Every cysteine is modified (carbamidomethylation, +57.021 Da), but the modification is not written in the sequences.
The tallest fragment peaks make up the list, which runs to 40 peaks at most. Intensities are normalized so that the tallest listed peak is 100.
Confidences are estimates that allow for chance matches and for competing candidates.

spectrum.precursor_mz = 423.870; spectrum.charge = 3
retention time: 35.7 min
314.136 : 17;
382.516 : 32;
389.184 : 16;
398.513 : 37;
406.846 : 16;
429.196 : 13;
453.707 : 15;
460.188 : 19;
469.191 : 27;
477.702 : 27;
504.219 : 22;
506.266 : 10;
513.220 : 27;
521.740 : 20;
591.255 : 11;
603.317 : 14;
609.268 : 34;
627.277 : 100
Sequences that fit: none found

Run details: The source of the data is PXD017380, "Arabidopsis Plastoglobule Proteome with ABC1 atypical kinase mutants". The biological material was derived from Arabidopsis thaliana. Experimental condition: strain: Col-0; time: 2.5 weeks growth; medium: soil, 16 hour photoperiod. The proteins were cleaved with trypsin. Spectra were acquired on Q Exactive.